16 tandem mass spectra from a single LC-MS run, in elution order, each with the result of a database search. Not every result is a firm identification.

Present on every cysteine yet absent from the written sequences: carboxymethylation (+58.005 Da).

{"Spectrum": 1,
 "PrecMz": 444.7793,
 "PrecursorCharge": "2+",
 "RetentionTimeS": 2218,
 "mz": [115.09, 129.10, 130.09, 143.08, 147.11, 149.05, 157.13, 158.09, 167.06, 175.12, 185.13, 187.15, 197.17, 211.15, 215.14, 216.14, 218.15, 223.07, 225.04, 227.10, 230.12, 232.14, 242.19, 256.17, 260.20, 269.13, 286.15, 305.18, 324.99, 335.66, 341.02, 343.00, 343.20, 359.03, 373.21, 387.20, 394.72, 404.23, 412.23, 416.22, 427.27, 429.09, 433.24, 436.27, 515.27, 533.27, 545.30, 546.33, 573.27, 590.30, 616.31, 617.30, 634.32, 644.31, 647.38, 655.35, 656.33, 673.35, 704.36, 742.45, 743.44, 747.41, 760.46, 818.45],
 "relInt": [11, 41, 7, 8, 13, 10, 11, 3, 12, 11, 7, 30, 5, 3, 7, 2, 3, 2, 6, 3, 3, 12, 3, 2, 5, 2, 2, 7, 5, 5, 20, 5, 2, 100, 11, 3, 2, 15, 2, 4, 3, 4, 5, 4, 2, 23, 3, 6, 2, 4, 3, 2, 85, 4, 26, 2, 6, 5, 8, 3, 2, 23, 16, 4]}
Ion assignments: 147.11 -> y1, 218.15 -> y2, 305.18 -> y3, 433.24 -> y4, 546.33 -> y5, 647.38 -> y6, 760.46 -> y7, 242.19 -> b2, 742.45 -> b7, 129.10 -> y1-H2O, 130.09 -> y1-NH3, 416.22 -> y4-NH3, 743.44 -> y7-NH3, 436.27 -> p-NH3²⁺
Best candidate: KLTLQSAK, probability 99%
Molecular formula: C39H73N11O12
Bonds covered: 7 of 7

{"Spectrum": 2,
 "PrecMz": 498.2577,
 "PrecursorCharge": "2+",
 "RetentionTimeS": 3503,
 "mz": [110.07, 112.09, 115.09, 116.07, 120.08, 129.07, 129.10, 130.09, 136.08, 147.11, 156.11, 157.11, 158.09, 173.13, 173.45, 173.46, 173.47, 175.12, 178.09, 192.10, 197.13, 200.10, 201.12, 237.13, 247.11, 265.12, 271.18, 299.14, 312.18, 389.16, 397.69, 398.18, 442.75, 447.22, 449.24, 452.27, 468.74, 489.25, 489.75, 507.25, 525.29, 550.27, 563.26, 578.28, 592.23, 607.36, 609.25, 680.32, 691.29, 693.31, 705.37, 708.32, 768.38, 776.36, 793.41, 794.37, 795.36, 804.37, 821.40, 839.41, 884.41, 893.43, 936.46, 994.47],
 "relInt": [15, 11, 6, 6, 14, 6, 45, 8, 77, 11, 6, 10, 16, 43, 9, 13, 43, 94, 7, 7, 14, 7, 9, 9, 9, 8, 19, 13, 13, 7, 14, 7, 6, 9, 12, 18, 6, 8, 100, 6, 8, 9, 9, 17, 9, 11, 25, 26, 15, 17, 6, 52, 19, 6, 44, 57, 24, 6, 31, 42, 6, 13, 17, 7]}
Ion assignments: 175.12 -> y1, 607.36 -> y5, 768.38 -> y6, 839.41 -> y7, 389.16 -> b3, 609.25 -> b5, 708.32 -> b6, 821.40 -> b7, 157.11 -> y1-H2O, 158.09 -> y1-NH3, 271.18 -> y2-NH3, 592.23 -> b5-NH3, 691.29 -> b6-NH3, 680.32 -> a6, 793.41 -> a7, 489.25 -> p-H2O²⁺, 489.75 -> p-NH3²⁺, 112.09 -> R-NH3 immonium, 136.08 -> Y immonium
Best candidate: RACYGVLR, probability 99%
Molecular formula: C42H70N14O12S
Bonds covered: 6 of 7

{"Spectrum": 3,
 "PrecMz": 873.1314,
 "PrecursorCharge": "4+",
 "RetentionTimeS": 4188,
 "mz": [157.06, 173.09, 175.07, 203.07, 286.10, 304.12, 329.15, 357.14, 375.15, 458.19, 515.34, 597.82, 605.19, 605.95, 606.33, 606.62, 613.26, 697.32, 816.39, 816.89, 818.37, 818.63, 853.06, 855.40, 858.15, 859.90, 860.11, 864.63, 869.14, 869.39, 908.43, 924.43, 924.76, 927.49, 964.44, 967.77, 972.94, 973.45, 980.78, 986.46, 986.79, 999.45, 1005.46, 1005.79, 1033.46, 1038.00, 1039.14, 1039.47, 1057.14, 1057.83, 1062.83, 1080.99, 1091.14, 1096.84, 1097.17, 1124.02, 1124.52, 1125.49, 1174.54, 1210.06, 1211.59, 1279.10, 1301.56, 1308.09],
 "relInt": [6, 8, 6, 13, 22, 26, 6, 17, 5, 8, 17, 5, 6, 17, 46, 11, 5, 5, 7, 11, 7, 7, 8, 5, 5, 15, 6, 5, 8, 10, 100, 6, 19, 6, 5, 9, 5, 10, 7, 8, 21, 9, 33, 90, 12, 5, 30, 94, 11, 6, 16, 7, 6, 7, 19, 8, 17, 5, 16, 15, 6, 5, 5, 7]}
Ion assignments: 515.34 -> y4, 927.49 -> y8, 606.33 -> y10²⁺, 816.39 -> y14²⁺, 859.90 -> y15²⁺, 908.43 -> y16²⁺, 605.95 -> y16³⁺, 972.94 -> y17²⁺, 1124.02 -> y20²⁺, 1174.54 -> y21²⁺, 1210.06 -> y22²⁺, 924.43 -> y26³⁺, 986.46 -> y28³⁺, 1005.46 -> y29³⁺, 1039.14 -> y30³⁺, 1062.83 -> y31³⁺, 203.07 -> b2, 304.12 -> b3, 375.15 -> b4, 597.82 -> y10-NH3²⁺, 964.44 -> y17-NH3²⁺, 286.10 -> b3-H2O, 357.14 -> b4-H2O, 458.19 -> b5-H2O, 613.26 -> b14-H2O²⁺, 175.07 -> a2, 173.09 -> TA internal, 605.19 -> PSGCSD internal, 816.89 -> y14²⁺ 13C, 986.79 -> y28³⁺ 13C, 1005.79 -> y29³⁺ 13C, 1039.47 -> y30³⁺ 13C, 1124.52 -> y20²⁺ 13C
Best candidate: SDTATGGESAGHATSSQEPSGCSDQRPAEDLNIR, probability 90%
Molecular formula: C136H217N45O61S
Bonds covered: 16 of 33

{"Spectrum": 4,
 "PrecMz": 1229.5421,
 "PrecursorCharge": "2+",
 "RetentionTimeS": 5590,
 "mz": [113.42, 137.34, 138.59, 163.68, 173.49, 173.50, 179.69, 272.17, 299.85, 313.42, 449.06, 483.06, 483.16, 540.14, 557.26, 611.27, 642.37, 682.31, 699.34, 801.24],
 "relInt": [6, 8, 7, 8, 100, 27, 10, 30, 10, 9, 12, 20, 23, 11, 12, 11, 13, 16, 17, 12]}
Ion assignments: 272.17 -> y2, 557.26 -> b5, 699.34 -> b7, 611.27 -> b6-NH3, 682.31 -> b7-NH3
Best candidate: NLEEAAAAEQGGGCDQVDSSPVPR, probability 60%

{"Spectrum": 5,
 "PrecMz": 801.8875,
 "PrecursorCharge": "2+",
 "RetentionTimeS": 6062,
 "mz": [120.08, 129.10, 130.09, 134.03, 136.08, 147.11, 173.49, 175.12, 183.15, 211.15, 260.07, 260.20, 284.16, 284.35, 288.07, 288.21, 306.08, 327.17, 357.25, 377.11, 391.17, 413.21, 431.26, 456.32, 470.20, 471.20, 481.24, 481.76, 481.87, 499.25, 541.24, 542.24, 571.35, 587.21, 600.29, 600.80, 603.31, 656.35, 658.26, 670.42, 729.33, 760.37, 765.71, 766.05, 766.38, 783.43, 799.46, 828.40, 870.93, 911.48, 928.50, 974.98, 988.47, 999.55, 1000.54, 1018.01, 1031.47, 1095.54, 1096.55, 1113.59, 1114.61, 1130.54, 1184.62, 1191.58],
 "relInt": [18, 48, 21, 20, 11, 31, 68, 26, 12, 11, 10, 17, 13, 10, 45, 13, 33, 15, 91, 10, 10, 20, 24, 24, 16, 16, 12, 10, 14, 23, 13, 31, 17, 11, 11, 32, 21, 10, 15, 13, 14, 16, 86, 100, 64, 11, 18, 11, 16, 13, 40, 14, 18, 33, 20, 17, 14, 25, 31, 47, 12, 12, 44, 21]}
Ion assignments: 147.11 -> y1, 260.20 -> y2, 357.25 -> y3, 456.32 -> y4, 571.35 -> y5, 670.42 -> y6, 799.46 -> y7, 928.50 -> y8, 999.55 -> y9, 1113.59 -> y10, 1184.62 -> y11, 306.08 -> b3, 129.10 -> y1-H2O, 130.09 -> y1-NH3, 911.48 -> y8-NH3, 1096.55 -> y10-NH3, 288.07 -> b3-H2O, 587.21 -> b6-NH3, 658.26 -> b7-NH3
Best candidate: GSCIANAEEVDVPIK, probability 99%
Molecular formula: C67H111N17O26S
Bonds covered: 12 of 14

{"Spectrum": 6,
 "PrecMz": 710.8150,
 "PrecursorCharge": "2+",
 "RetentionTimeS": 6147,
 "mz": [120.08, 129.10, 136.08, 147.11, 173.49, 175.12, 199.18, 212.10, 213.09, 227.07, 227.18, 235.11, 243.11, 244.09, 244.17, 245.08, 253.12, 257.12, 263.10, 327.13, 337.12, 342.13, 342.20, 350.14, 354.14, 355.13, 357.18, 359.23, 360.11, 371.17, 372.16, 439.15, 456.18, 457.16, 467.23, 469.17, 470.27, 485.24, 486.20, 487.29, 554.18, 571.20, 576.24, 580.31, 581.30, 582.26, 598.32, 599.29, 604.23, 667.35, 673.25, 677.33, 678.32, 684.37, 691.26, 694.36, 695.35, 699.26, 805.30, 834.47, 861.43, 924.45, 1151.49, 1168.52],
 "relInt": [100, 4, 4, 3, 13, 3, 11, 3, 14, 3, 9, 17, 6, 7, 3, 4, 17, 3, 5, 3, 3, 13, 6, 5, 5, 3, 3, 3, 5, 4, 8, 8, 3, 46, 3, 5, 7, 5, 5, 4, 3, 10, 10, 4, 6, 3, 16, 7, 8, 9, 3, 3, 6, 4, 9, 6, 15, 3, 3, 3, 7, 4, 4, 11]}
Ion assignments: 253.12 -> y2, 227.18 -> b2, 342.20 -> b3, 470.27 -> b4, 598.32 -> b5, 924.45 -> b8, 1168.52 -> b10, 235.11 -> y2-H2O, 350.14 -> y3-H2O, 691.26 -> y6-H2O, 805.30 -> y7-H2O, 580.31 -> b5-H2O, 581.30 -> b5-NH3, 694.36 -> b6-H2O, 695.35 -> b6-NH3, 1151.49 -> b10-NH3, 199.18 -> a2, 212.10 -> NP internal, 213.09 -> PD internal, 227.07 -> DE-H2O internal, 243.11 -> QN internal, 244.09 -> DQ internal, 245.08 -> DE internal, 257.12 -> QQ internal, 263.10 -> DF internal, 327.13 -> NPD internal, 342.13 -> PDE internal, 357.18 -> LDQ internal, 360.11 -> DED internal, 371.17 -> QQN internal, 372.16 -> DQQ internal, 456.18 -> NPDE internal, 457.16 -> PDED internal, 485.24 -> LDQQ internal, 486.20 -> DQQN internal, 604.23 -> PDEDF internal, 120.08 -> F immonium
Best candidate: LLDQQNPDEDFS, probability 99%
Molecular formula: C60H89N15O25
Bonds covered: 6 of 11

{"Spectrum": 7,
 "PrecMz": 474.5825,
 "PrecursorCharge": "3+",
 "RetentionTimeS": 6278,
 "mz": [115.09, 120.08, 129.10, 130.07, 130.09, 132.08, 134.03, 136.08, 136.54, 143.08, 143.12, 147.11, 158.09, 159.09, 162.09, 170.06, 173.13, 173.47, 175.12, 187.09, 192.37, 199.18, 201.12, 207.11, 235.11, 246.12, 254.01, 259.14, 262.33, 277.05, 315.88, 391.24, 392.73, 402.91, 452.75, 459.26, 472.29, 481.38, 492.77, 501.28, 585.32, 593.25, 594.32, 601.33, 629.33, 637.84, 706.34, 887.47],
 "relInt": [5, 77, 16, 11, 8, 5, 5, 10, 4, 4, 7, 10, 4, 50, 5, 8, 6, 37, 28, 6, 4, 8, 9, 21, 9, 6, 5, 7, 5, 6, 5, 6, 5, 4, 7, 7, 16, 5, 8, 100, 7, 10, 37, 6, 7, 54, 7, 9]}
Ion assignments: 175.12 -> y1, 472.29 -> y4, 601.33 -> y5, 501.28 -> y8²⁺, 594.32 -> y9²⁺, 637.84 -> y10²⁺, 235.11 -> b2, 158.09 -> y1-NH3, 259.14 -> y2-NH3, 887.47 -> y7-NH3, 492.77 -> y8-NH3²⁺, 585.32 -> y9-H2O²⁺, 629.33 -> y10-NH3²⁺, 207.11 -> a2, 173.13 -> VT-CO internal, 201.12 -> VT internal, 120.08 -> F immonium, 159.09 -> W immonium
Best candidate: FSWPFREPVTR, probability 99%
Molecular formula: C68H96N18O16
Bonds covered: 6 of 10

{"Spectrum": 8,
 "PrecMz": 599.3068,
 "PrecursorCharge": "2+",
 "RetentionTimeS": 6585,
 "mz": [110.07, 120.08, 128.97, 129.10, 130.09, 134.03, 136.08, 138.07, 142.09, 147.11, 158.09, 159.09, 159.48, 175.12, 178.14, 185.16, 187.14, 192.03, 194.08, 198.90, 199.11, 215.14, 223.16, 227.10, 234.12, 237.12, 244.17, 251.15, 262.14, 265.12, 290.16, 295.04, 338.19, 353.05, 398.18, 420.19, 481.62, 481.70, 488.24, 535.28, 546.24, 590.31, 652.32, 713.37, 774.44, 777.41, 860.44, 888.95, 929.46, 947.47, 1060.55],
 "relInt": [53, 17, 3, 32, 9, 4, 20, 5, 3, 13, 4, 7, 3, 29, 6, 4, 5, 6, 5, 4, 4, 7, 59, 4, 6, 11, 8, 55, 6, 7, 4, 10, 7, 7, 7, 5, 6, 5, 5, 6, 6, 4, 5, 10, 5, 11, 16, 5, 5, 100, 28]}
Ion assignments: 175.12 -> y1, 713.37 -> y5, 860.44 -> y6, 947.47 -> y7, 1060.55 -> y8, 251.15 -> b2, 338.19 -> b3, 158.09 -> y1-NH3, 420.19 -> y3-NH3, 929.46 -> y7-H2O, 234.12 -> b4-H2O²⁺, 223.16 -> a2, 590.31 -> p-H2O²⁺, 398.18 -> SFY internal, 110.07 -> H immonium, 120.08 -> F immonium, 136.08 -> Y immonium
Best candidate: HLSFYIFDR, probability 99%
Molecular formula: C58H80N14O14
Bonds covered: 5 of 8

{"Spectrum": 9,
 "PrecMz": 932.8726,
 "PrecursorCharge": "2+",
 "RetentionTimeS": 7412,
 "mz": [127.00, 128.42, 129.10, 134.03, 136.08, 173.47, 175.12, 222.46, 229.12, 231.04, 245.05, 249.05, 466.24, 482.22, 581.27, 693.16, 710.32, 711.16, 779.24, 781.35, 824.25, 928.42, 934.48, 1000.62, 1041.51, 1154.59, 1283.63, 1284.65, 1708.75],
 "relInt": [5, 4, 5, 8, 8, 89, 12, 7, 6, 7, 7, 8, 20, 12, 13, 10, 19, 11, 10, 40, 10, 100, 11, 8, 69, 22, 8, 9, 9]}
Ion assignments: 175.12 -> y1, 466.24 -> y3, 581.27 -> y4, 710.32 -> y5, 781.35 -> y6, 928.42 -> y7, 1041.51 -> y8, 1154.59 -> y9, 1283.63 -> y10, 249.05 -> b2, 711.16 -> b6, 824.25 -> b7, 231.04 -> b2-H2O, 693.16 -> b6-H2O, 134.03 -> a1, 136.08 -> Y immonium
Best candidate: CSGCDEIIFAEDYQR, probability 99%
Molecular formula: C77H113N19O31S2
Bonds covered: 10 of 14

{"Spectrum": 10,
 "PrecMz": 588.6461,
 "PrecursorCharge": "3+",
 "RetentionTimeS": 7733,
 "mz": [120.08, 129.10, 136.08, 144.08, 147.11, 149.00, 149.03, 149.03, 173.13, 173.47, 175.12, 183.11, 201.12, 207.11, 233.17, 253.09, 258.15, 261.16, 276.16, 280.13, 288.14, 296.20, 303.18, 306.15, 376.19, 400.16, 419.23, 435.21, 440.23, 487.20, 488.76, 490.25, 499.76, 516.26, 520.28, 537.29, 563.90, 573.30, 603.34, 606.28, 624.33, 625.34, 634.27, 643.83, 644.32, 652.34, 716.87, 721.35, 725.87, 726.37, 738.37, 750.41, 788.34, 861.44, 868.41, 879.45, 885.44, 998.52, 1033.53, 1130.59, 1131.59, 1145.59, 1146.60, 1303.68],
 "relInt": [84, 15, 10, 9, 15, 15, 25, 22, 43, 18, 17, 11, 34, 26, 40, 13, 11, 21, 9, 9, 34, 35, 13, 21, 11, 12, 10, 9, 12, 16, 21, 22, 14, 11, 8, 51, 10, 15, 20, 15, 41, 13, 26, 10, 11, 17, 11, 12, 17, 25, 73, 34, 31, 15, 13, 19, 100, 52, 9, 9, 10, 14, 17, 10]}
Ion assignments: 175.12 -> y1, 303.18 -> y2, 440.23 -> y3, 537.29 -> y4, 624.33 -> y5, 738.37 -> y6, 885.44 -> y7, 998.52 -> y8, 499.76 -> y8²⁺, 1145.59 -> y9, 573.30 -> y9²⁺, 1303.68 -> y11, 652.34 -> y11²⁺, 725.87 -> y12²⁺, 201.12 -> b2, 721.35 -> y6-NH3, 868.41 -> y7-NH3, 643.83 -> y11-NH3²⁺, 716.87 -> y12-H2O²⁺, 183.11 -> b2-H2O, 296.20 -> b3-H2O, 173.13 -> a2, 233.17 -> LF-CO internal, 261.16 -> LF internal, 288.14 -> FGT-H2O internal, 306.15 -> FGT internal, 419.23 -> LFGT internal, 120.08 -> F immonium, 644.32 -> y11-NH3²⁺ 13C, 726.37 -> y12²⁺ 13C, 1146.60 -> y9 13C
Best candidate: ISLFGTFLFNSPHQR, probability 99%
Molecular formula: C83H122N22O21
Bonds covered: 12 of 14

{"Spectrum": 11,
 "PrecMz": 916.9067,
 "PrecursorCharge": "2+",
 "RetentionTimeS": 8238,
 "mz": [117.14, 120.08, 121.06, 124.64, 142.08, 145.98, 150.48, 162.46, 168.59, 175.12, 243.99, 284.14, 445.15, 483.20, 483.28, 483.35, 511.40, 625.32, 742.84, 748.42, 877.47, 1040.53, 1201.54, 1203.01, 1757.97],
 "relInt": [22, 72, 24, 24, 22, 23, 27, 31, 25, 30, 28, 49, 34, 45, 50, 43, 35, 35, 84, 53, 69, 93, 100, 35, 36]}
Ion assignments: 175.12 -> y1, 748.42 -> y6, 877.47 -> y7, 1040.53 -> y8, 1201.54 -> y9, 742.84 -> y11²⁺, 284.14 -> PW internal, 120.08 -> F immonium
Best candidate: FSNPWCYENFIQAR, probability 90%
Molecular formula: C84H113N21O24S
Bonds covered: 6 of 13

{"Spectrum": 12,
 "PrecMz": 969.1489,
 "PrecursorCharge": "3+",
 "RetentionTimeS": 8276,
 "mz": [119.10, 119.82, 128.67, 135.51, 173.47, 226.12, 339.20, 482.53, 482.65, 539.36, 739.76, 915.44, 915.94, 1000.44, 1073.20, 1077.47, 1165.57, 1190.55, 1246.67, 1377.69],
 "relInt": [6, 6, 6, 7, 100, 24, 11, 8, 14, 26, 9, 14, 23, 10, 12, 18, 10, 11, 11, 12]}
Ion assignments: 539.36 -> y5, 1077.47 -> y9, 1190.55 -> y10, 1165.57 -> b11, 339.20 -> LPQ internal
Best candidate: VNGEVSHVDIDVLPQIICCSEPPVVK, probability 60%

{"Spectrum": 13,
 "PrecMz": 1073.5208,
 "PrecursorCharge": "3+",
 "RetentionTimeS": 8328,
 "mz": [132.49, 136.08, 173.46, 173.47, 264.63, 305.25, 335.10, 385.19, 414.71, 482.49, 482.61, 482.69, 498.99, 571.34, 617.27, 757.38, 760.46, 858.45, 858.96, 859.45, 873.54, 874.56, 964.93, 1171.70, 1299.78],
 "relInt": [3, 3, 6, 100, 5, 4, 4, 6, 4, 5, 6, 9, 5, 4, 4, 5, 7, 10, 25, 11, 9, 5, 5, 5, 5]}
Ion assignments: 760.46 -> y8, 873.54 -> y9, 1171.70 -> y12, 1299.78 -> y13, 858.45 -> y17²⁺, 385.19 -> b4, 757.38 -> b7
Best candidate: ANQAIQMACQSLGEPGCTQAQVLSAATIVAK, probability 60%

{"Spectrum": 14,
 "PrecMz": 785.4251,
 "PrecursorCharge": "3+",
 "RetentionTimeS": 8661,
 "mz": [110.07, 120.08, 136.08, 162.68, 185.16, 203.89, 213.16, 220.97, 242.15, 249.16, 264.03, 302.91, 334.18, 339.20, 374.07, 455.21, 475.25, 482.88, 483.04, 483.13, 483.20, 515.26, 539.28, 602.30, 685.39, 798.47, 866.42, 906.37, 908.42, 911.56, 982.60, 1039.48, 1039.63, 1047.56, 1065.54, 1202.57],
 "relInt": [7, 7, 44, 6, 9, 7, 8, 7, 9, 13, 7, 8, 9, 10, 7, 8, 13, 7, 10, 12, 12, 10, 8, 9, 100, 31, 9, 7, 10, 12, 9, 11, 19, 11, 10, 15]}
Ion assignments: 475.25 -> y5, 685.39 -> y7, 798.47 -> y8, 911.56 -> y9, 982.60 -> y10, 1039.63 -> y11, 213.16 -> b2, 1202.57 -> b12, 908.42 -> b10-H2O, 185.16 -> a2, 242.15 -> IGA internal, 334.18 -> YIG internal, 339.20 -> PLGA internal, 136.08 -> Y immonium
Best candidate: VLGGDGPDQSIYIGAIIPLGAAEK, probability 90%
Molecular formula: C106H172N26O34
Bonds covered: 8 of 23

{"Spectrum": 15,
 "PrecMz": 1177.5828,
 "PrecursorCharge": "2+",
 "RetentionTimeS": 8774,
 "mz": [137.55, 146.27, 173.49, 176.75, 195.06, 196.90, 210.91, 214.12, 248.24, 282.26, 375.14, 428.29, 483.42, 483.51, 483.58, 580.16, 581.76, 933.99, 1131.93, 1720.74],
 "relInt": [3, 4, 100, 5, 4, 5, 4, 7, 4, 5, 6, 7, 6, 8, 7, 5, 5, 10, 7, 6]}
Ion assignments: 428.29 -> y4, 933.99 -> y17²⁺, 214.12 -> b2, 375.14 -> b3
Best candidate: NVCLPPEMEVALTEDQVPALK, probability 60%

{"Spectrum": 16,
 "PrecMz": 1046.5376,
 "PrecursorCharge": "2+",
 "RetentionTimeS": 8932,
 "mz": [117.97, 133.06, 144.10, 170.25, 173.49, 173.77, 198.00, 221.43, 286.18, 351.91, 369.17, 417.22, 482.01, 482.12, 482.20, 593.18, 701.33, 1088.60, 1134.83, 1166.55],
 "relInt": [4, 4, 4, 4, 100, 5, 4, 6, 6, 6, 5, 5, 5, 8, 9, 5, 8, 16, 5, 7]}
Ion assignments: 1088.60 -> y11, 286.18 -> b3, 417.22 -> b4
Best candidate: TALMLACEIGSSNAVEALIK, probability 60%

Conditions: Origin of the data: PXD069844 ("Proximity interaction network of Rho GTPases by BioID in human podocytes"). The sample was prepared from Homo sapiens. Sample conditions: material: immortalized podocytes, streptavidin pulldown; treatment: BioID bait Rac1; genotype: wild type. Proteins were subjected to digestion with trypsin. Analysis was carried out on Orbitrap Fusion.